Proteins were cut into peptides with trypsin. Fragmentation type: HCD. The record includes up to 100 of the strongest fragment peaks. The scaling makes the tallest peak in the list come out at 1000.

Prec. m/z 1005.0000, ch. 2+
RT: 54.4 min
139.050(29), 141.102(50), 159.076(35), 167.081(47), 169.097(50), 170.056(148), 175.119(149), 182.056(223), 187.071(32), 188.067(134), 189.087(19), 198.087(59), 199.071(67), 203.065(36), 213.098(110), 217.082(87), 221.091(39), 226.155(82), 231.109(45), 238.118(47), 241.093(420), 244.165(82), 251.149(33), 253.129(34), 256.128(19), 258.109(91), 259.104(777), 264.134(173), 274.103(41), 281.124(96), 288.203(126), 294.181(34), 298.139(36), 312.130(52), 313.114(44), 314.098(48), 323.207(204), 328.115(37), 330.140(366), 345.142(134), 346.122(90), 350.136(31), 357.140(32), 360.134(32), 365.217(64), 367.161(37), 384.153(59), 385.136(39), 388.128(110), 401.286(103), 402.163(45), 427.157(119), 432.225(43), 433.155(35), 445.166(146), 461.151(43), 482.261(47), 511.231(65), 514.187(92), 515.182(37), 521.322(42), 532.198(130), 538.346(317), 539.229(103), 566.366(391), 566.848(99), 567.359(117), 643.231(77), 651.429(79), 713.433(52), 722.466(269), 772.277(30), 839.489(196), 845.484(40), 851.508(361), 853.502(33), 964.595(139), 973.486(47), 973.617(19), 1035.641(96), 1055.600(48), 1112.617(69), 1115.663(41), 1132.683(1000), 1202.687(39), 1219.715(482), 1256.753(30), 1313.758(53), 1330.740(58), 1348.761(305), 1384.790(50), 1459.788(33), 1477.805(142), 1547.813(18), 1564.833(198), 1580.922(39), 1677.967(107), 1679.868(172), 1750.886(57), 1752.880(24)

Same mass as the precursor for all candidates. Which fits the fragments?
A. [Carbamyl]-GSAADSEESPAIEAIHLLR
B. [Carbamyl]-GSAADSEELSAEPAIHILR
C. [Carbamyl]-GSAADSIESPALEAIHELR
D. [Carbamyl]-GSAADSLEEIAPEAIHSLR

A = [Carbamyl]-GSAADSEESPAIEAIHLLR.

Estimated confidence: 0.99
Explained peaks: [(141.102, "int. PA-CO"), (159.076, "int. SA"), (169.097, "int. PA"), (170.056, "b2-H2O+"), (175.119, "y1+"), (187.071, "int. AD"), (188.067, "b2+"), (189.087, "int. SE-CO"), (199.071, "int. SE-H2O"), (203.065, "int. DS"), (217.082, "int. SE"), (231.109, "a3+"), (238.118, "int. SPA-H2O"), (241.093, "b3-H2O+"), (251.149, "int. IH"), (256.128, "int. SPA"), (258.109, "int. AAD"), (259.104, "b3+"), (274.103, "int. ADS"), (288.203, "y2+"), (312.130, "b4-H2O+"), (328.115, "int. SEE-H2O"), (330.140, "b4+"), (345.142, "int. SAAD"), (346.122, "int. SEE"), (401.286, "y3+"), (427.157, "b5-H2O+"), (433.155, "int. SEES"), (445.166, "b5+"), (461.151, "int. DSEE"), (482.261, "int. PAIEA"), (514.187, "b6-H2O+"), (521.322, "y4-NH3+"), (532.198, "b6+"), (538.346, "y4+"), (566.848, "y10++"), (643.231, "b7-H2O+"), (651.429, "y5+"), (722.466, "y6+"), (772.277, "b8-H2O+"), (851.508, "y7+"), (964.595, "y8+"), (1035.641, "y9+"), (1115.663, "y10-NH3+"), (1132.683, "y10+"), (1202.687, "y11-NH3+"), (1219.715, "y11+"), (1330.740, "y12-H2O+"), (1348.761, "y12+"), (1459.788, "y13-H2O+"), (1477.805, "y13+"), (1547.813, "y14-NH3+"), (1564.833, "y14+"), (1679.868, "y15+"), (1750.886, "y16+")]